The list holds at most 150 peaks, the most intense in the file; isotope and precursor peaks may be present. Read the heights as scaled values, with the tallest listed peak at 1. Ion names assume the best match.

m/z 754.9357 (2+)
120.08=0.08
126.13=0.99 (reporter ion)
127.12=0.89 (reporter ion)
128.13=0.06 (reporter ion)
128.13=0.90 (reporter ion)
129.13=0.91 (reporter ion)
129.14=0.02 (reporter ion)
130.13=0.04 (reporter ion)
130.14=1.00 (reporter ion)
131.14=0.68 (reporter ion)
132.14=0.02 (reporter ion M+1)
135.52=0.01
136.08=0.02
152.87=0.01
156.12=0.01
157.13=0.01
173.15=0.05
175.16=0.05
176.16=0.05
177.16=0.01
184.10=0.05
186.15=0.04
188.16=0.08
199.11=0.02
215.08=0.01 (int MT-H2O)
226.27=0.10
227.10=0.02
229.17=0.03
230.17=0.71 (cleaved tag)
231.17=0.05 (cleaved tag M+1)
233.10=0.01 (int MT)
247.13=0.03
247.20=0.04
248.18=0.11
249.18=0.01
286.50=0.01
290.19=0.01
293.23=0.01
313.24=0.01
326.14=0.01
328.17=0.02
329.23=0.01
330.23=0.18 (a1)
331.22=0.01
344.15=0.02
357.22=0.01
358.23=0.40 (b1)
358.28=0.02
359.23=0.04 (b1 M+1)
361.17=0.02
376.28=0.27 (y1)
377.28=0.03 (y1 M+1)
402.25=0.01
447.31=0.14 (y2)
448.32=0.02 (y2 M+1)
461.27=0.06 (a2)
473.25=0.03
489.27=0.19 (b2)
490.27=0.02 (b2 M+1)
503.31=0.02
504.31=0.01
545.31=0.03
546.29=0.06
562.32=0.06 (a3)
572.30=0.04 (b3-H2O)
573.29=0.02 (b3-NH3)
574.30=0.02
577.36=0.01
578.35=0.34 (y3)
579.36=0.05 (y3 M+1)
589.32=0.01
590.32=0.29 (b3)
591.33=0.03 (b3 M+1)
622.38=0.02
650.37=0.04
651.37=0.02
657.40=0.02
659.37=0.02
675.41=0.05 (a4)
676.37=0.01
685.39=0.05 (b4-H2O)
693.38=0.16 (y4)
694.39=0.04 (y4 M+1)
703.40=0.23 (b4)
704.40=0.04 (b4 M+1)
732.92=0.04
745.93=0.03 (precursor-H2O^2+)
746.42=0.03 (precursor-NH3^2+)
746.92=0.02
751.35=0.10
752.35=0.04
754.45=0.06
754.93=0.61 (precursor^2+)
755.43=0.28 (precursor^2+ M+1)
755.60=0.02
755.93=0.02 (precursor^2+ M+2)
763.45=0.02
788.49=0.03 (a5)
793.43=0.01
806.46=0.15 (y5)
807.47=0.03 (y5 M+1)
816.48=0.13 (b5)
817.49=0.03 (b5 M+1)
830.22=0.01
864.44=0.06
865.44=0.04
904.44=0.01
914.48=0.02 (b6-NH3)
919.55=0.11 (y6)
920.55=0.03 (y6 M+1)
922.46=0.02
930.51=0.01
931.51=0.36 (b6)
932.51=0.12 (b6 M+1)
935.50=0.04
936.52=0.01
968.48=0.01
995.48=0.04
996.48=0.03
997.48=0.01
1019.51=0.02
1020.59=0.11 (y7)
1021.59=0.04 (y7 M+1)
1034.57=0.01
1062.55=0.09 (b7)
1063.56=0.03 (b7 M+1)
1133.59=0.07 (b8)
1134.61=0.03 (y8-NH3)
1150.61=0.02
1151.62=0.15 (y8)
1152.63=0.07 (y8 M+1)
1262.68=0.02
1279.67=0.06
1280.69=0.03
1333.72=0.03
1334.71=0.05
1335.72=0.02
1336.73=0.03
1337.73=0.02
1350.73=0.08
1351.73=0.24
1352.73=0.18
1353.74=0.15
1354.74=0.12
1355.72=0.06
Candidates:
#1 [+229.1629]-QMTLLDMAK[+229.1629] | 90%
Mods: a TMT 6/10/11-plex tag on the N-terminus and a TMT 6/10/11-plex tag on K9
Error: +4.0 ppm
Share of listed intensity explained: 79%
Bonds covered: 8 of 8
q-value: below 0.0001
From protein: Tyrosine-protein kinase BAZ1B (BAZ1B, Q9UIG0)
Residues: 437-445
Taxon: Homo sapiens
Stretches of unproven order: none

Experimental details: Sample origin: Homo sapiens. Sample conditions: strain: SaOS-2; material: osteosarcoma cells; tmt mix: MST4 overexpression and empty vector control, three replicates each. Digestion: trypsin. For these measurements the instrument was Orbitrap Fusion and fragmentation was done by HCD.